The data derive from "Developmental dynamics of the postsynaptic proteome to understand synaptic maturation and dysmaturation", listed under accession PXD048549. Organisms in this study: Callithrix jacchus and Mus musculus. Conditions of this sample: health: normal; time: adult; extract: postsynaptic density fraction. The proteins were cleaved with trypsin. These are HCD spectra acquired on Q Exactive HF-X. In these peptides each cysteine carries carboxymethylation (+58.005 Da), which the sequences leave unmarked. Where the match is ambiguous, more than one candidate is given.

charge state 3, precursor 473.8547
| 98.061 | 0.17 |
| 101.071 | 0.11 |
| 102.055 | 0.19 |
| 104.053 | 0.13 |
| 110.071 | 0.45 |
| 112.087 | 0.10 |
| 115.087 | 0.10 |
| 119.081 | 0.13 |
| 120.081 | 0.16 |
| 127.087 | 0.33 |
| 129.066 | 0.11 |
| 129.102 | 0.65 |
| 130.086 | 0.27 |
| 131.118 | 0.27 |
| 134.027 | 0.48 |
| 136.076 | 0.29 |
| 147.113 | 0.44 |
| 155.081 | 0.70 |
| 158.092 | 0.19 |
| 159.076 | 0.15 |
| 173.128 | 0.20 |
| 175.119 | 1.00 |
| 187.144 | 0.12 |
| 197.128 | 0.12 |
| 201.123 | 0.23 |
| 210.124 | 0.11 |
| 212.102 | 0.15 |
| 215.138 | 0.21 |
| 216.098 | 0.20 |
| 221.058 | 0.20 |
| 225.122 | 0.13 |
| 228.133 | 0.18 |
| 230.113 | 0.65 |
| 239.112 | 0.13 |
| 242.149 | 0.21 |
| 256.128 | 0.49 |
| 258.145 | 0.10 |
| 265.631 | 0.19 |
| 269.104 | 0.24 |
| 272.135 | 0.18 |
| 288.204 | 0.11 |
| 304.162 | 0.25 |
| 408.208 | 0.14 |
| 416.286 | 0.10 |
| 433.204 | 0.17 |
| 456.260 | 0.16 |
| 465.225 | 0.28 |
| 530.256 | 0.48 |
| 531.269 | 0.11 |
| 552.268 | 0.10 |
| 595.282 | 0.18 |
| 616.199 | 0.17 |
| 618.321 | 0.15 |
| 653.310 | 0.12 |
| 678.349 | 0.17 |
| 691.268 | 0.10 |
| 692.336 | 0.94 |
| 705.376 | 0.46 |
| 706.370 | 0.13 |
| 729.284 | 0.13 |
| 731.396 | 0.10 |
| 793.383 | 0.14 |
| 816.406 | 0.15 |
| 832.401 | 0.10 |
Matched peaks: 175.119: y1, 304.162: y2, 433.204: y3, 530.256: y4, 265.631: y4++, 691.268: y5, 616.199: b5, 729.284: b6, 158.092: y1-NH3, 221.058: a2, 102.055: Imm-E, 110.071: Imm-H, 112.087: Imm-R-NH3
Assignment: SCTHELCPEER
Reliability: high, 99%
Lower-ranked matches: none close
PTMs: only the fixed ones; Monoisotopic mass: 1418.5442 Da; Error: -1.4 ppm; Matched intensity: 24%; Backbone bonds with an ion: 6 of 10; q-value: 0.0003; Observed mass: 1418.542 Da; Peptide ends: one end was not made by the enzyme; Order not shown by the fragments: S1-E5